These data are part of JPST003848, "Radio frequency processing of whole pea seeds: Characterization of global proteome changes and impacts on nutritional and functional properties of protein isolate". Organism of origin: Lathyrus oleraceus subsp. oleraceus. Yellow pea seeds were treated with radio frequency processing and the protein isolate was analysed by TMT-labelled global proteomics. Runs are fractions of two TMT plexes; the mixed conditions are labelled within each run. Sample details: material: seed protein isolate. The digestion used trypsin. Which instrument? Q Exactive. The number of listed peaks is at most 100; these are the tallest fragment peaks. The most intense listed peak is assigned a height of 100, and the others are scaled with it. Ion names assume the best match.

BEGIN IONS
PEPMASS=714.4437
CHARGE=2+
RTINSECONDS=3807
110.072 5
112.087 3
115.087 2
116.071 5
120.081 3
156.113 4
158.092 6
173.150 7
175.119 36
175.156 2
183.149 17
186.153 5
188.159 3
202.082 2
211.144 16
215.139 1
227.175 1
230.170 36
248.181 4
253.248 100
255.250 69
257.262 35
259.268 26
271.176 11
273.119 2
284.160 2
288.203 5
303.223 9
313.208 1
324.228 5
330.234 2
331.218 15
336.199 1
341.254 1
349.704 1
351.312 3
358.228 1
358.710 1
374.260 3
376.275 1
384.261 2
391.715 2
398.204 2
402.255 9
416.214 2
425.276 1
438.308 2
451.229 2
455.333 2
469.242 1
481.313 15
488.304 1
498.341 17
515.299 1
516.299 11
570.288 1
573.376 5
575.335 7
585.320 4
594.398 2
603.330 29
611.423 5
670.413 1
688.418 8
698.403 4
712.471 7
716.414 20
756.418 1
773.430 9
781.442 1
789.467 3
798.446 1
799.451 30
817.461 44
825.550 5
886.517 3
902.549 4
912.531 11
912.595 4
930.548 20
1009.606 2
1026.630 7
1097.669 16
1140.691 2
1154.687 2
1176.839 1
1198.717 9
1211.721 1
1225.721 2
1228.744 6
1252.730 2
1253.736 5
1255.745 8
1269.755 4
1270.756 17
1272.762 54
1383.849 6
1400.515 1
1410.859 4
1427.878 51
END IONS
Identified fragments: none
Proposed peptide: no peptide assigned
Measured neutral mass: 1426.873 Da